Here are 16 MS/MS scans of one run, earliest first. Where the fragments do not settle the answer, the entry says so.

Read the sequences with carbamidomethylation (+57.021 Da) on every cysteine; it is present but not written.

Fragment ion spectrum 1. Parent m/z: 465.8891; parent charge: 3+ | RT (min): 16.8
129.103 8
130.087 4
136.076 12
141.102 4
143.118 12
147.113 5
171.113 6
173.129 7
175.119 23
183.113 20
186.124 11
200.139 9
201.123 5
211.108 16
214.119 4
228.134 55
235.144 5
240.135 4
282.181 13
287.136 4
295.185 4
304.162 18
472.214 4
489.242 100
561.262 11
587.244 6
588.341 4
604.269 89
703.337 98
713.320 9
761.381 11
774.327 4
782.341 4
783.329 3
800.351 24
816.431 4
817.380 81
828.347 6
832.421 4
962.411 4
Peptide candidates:
  GIYVSTGSACHSR as its M+1 isotope (30%)
Labelled peaks: {"imm Y": 136.076, "a2": 143.118, "b2": 171.113, "y1": 175.119, "y11-NH3++": 604.269, "y7": 774.327, "y9": 962.411}

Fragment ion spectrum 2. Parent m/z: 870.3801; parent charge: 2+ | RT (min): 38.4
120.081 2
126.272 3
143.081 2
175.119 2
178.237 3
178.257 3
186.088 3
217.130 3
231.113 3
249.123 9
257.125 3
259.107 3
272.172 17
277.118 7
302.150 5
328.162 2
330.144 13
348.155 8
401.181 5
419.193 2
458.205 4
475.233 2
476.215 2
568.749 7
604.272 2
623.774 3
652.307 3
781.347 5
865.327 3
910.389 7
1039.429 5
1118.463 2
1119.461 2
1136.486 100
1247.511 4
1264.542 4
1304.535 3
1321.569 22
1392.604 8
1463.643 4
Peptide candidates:
  EFAAGQPEEEN[Ammonia-loss]GPEPR (70%)
Labelled peaks: {"imm F": 120.081, "int AA": 143.081, "y1": 175.119, "int GQ": 186.088, "a2": 249.123, "int AGQ": 257.125, "b2-H2O": 259.107, "y2": 272.172, "b2": 277.118, "int AAGQ": 328.162, "b3-H2O": 330.144, "b3": 348.155, "b4-H2O": 401.181, "b4": 419.193, "b5-H2O": 458.205, "b5": 476.215, "y10++": 568.749, "b6": 604.272, "y11-H2O++": 623.774, "y6": 652.307, "y7": 781.347, "y8": 910.389, "y9": 1039.429, "y10-NH3": 1119.461, "y10": 1136.486, "y11-NH3": 1247.511, "y11": 1264.542, "y12-NH3": 1304.535, "y12": 1321.569, "y13": 1392.604, "y14": 1463.643}

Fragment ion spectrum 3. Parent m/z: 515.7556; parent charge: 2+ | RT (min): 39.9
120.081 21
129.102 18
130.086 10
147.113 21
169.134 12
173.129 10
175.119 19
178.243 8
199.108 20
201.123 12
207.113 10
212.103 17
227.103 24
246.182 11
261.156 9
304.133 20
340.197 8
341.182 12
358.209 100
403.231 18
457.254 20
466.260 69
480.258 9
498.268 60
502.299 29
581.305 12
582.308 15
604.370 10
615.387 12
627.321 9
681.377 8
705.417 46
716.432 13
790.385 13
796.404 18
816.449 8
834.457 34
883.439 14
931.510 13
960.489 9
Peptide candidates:
  FSDVTAAYR as its M+1 isotope (70%)
Labelled peaks: {"imm F": 120.081, "y1": 175.119, "a2": 207.113, "y4": 480.258, "y5": 581.305, "y5 13C": 582.308}

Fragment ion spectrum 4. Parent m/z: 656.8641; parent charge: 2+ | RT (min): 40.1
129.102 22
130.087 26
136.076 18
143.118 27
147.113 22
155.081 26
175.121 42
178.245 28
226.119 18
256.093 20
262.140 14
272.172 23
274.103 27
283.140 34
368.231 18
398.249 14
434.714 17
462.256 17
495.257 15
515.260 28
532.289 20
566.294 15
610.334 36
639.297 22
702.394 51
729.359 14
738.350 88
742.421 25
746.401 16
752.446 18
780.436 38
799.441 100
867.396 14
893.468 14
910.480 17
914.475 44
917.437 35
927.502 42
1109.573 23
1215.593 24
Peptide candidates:
  GLARPDGLPPYR as its M+1 isotope (80%)
Labelled peaks: {"imm Y": 136.076, "a2": 143.118, "y1": 175.121, "b4": 398.249, "y4-NH3": 515.260, "y4": 532.289, "b6": 610.334, "y6": 702.394, "a8": 752.446, "b8": 780.436, "y8": 914.475}

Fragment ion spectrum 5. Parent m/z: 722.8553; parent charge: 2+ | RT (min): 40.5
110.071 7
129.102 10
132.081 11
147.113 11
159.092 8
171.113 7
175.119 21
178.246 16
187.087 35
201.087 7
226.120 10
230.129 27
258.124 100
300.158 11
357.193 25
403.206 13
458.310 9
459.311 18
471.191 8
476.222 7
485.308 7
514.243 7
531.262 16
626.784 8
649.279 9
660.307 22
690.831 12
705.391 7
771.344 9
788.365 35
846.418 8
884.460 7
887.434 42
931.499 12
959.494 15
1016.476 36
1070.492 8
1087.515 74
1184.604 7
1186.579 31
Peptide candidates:
  AWVAEVQEQGGNR as its M+1 isotope (99%)
Stretches of unproven order: A1-W2, G10-N12
Labelled peaks: {"imm W": 159.092, "int VA": 171.113, "y1": 175.119, "int AE": 201.087, "a2": 230.129, "b2": 258.124, "int VAE": 300.158, "b3": 357.193, "y4": 403.206, "y5-NH3": 514.243, "y5": 531.262, "y6": 660.307, "y7-NH3": 771.344, "y7": 788.365, "y8": 887.434, "y9": 1016.476, "y10-NH3": 1070.492, "y10": 1087.515, "y11": 1186.579}

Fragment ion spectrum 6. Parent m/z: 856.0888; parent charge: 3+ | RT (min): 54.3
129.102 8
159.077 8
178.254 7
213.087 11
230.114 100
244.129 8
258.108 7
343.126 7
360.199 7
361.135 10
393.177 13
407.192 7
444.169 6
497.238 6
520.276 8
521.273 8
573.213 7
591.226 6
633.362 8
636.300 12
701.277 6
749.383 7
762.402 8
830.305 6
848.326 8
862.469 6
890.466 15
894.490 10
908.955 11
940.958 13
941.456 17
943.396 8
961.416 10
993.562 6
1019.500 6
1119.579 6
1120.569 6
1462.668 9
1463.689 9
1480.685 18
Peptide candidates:
  ASGEAVGLPAGQM[Oxidation]GNSEVGHLNIGAGR as its M+1 isotope (60%)
Labelled peaks: {"b2": 159.077, "y4": 360.199, "b6-H2O": 497.238, "y9": 894.490, "y19-CH4SO++": 908.955, "y19++": 940.958, "y19++ 13C": 941.456, "y10": 993.562}

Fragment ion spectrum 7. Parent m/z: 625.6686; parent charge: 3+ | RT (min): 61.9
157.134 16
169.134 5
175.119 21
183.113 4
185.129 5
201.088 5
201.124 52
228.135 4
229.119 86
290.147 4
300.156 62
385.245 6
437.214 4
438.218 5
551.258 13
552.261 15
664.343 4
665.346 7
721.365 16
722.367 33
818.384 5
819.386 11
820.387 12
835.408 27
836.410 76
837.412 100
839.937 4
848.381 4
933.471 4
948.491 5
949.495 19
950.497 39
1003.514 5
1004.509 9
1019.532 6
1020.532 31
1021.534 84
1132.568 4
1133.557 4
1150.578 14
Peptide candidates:
  PVTLTLTYRPEGVDADK (55%)
Labelled peaks: {"a2": 169.134, "y15++": 839.937}

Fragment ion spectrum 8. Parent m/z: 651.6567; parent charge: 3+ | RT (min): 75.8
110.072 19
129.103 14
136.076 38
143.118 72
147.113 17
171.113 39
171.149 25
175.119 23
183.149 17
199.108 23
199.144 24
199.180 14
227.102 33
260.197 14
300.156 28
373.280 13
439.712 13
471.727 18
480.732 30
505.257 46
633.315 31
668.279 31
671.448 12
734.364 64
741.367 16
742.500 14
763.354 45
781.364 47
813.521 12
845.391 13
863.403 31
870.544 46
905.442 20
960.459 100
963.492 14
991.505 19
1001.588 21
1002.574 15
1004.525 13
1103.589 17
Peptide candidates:
  DWQHTLPIPETQGMAAR as its M+2 isotope (99%)
Stretches of unproven order: D1-T5, G13-A16
Labelled peaks: {"imm H": 110.072, "y1": 175.119, "int PE-CO": 199.108, "int PE": 227.102, "b7++": 439.712, "y9-H2O++": 471.727, "y9++": 480.732, "y5": 505.257, "y6": 633.315, "b5": 668.279, "y7": 734.364, "b6-H2O": 763.354, "b6": 781.364, "y8-H2O": 845.391, "y8": 863.403, "y9": 960.459, "b8": 991.505}

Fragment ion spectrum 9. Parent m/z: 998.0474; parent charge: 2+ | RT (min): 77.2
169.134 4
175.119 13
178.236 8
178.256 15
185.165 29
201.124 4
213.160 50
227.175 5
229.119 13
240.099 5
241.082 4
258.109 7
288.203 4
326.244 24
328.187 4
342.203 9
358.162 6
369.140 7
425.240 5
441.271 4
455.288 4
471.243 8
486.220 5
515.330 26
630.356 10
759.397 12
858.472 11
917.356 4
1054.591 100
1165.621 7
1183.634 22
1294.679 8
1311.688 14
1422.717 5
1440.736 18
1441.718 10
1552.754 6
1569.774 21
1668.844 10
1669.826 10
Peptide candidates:
  VLIVEEQEPVVEDQVIR as its M+1 isotope (99%)
Stretches of unproven order: V1-L2, P9-V10, Q14-V15
Labelled peaks: {"y1": 175.119, "a2": 185.165, "int VE-CO": 201.124, "b2": 213.160, "int LI": 227.175, "int VE": 229.119, "int EQ-H2O": 240.099, "int EQ": 258.109, "y2": 288.203, "b3": 326.244, "int VVE": 328.187, "int IVE": 342.203, "int VEE": 358.162, "int EPVV": 425.240, "int LIVE": 455.288, "int IVEE": 471.243, "int VEEQ": 486.220, "y4": 515.330, "y5": 630.356, "y6": 759.397, "y7": 858.472, "y9": 1054.591, "y10-H2O": 1165.621, "y10": 1183.634, "y11": 1311.688, "y12-H2O": 1422.717, "y12": 1440.736, "y13-NH3": 1552.754, "y13": 1569.774, "y14": 1668.844}

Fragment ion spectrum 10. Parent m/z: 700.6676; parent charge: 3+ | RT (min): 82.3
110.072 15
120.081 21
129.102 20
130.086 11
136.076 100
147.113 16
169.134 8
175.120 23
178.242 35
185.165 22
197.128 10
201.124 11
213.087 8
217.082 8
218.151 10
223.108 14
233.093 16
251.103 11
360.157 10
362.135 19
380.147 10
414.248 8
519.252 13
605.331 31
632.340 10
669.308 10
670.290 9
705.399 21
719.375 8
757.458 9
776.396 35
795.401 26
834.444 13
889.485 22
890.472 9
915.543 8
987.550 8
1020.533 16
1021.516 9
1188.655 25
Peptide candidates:
  ETHFDTNVNFVYLTEGGR as its M+1 isotope (60%)
Labelled peaks: {"imm H": 110.072, "imm F": 120.081, "imm Y": 136.076, "y1": 175.120, "b2-H2O": 213.087, "y5": 519.252, "y6": 632.340, "y7": 795.401}

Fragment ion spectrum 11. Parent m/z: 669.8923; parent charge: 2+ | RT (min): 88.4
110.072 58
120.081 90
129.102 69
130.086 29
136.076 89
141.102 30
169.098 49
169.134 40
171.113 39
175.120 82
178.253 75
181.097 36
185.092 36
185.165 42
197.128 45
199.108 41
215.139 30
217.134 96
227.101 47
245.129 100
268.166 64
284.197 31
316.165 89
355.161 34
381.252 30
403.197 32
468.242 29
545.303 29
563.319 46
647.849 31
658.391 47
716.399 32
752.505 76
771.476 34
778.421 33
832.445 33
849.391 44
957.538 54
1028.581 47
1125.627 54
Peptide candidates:
  VIPAGEIIAAVER as its M+1 isotope (99%)
Stretches of unproven order: V1-I2, G5-E6, A9-E12
Labelled peaks: {"y1": 175.120, "a2": 185.165, "int PAGE": 355.161, "b4": 381.252, "y5": 545.303, "y11++": 563.319, "y6": 658.391, "y7": 771.476, "y9": 957.538, "y10": 1028.581, "y11": 1125.627}

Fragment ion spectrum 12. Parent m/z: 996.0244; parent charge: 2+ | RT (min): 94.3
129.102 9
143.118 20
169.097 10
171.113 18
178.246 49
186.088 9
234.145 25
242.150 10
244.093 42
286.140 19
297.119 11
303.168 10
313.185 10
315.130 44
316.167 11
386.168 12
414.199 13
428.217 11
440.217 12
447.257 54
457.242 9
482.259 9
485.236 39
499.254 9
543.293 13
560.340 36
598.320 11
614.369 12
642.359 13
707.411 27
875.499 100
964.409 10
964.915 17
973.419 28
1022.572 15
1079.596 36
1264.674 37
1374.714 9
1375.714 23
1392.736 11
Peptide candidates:
  AVDQALQGQGFPAFLGGVSK as its M+1 isotope (99%)
Stretches of unproven order: A1-V2, G8-Q9, P12-A13, G16-V18, S19-K20
Labelled peaks: {"y1-H2O": 129.102, "a2": 143.118, "int PA": 169.097, "b2": 171.113, "int QG": 186.088, "y2": 234.145, "int LQ": 242.150, "int DQ": 244.093, "b3": 286.140, "int QAL": 313.185, "int DQA": 315.130, "int FPA": 316.167, "b4": 414.199, "int DQAL": 428.217, "y5": 447.257, "a5": 457.242, "b5": 485.236, "int PAFLGG": 543.293, "y6": 560.340, "b6": 598.320, "y7": 707.411, "y9": 875.499, "y10": 1022.572, "y11": 1079.596, "y13": 1264.674, "y14-H2O": 1374.714, "y14-NH3": 1375.714, "y14": 1392.736}

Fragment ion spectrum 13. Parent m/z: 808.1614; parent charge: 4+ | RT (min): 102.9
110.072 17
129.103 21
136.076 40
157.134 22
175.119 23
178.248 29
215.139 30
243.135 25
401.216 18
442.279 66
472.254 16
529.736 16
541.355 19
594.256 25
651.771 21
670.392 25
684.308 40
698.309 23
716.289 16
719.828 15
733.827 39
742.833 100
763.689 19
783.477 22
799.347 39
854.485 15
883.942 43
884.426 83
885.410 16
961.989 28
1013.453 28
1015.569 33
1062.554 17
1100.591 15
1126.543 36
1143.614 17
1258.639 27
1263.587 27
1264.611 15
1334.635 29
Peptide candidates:
  VKGEVLSYEGPFGVGYLVAHLEPGEEAPER as its M+1 isotope (90%)
Stretches of unproven order: V1-G10, P11-F12, G13-V14, G15-V18, P23-E26, P28-E29
Labelled peaks: {"imm H": 110.072, "imm Y": 136.076, "y1": 175.119, "y3": 401.216, "y4": 472.254, "y16++": 883.942, "y8": 884.426, "y18++": 961.989, "y9": 1013.453, "b10": 1062.554, "y10": 1126.543, "y11": 1263.587, "y12": 1334.635}

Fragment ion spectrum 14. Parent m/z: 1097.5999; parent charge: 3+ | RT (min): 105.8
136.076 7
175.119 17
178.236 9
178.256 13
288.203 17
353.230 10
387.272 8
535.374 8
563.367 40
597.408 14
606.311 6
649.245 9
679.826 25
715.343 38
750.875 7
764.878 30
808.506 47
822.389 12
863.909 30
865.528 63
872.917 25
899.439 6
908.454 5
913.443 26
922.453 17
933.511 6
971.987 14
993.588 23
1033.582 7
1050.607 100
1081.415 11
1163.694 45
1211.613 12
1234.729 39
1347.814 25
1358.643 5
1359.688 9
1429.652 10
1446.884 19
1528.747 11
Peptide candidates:
  RPVPIPGSEYDM[Oxidation]AVDTVVIAIGQGPNPLVLR as its M+1 isotope (99%)
Stretches of unproven order: R1-V3, P4-I5, P6-E9, Y10-D11, P25-N26, P27-L28
Labelled peaks: {"imm Y": 136.076, "y1": 175.119, "y2": 288.203, "b3": 353.230, "y3": 387.272, "a5": 535.374, "b5": 563.367, "y5": 597.408, "b11++": 606.311, "int PGSEYD": 649.245, "b12++": 679.826, "b13++": 715.343, "b14++": 764.878, "y7": 808.506, "b15++": 822.389, "b16-H2O++": 863.909, "y8": 865.528, "b16++": 872.917, "b17-H2O++": 913.443, "b17++": 922.453, "b9": 933.511, "b18++": 971.987, "y9": 993.588, "y10-NH3": 1033.582, "y10": 1050.607, "y11": 1163.694, "b11": 1211.613, "y12": 1234.729, "y13": 1347.814, "b12": 1358.643, "y14": 1446.884, "b14": 1528.747}

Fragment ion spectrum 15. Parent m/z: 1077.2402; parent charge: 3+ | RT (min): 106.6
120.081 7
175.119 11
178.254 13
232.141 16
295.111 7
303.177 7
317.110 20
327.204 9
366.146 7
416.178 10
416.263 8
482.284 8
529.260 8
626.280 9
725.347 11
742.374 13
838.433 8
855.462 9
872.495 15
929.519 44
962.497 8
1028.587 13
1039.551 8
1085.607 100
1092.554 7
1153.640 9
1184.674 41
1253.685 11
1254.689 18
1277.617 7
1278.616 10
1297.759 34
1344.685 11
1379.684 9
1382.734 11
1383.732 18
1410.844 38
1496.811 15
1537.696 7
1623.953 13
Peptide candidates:
  AAAAAGVTEIHIVGGLNPELPYDYYLELIR as its M+1 isotope (40%)
Labelled peaks: {"y1": 175.119, "b9": 742.374, "b10": 855.462, "y10": 1344.685}

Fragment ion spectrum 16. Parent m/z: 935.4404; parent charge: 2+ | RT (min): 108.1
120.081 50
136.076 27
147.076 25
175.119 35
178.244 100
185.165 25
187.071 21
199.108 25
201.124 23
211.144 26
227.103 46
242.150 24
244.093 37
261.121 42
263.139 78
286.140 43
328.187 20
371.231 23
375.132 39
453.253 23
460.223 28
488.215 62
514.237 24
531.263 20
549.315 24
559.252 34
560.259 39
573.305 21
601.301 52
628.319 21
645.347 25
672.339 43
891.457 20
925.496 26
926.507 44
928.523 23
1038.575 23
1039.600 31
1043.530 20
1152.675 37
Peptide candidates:
  LGDLFGDLFEANQSTNQ as its M+1 isotope (60%)
Labelled peaks: {"imm F": 120.081, "y1": 147.076, "y2-NH3": 244.093, "y2": 261.121, "b3": 286.140, "y5-H2O": 559.252, "y5-H2O 13C": 560.259}

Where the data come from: Biological source: Moorella thermoacetica ATCC 39073. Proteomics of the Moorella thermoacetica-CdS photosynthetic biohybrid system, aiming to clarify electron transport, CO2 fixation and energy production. Sample details: strain: ATCC 39073. enzyme=trypsin. Recorded with HCD fragmentation (instrument: Orbitrap Fusion Lumos).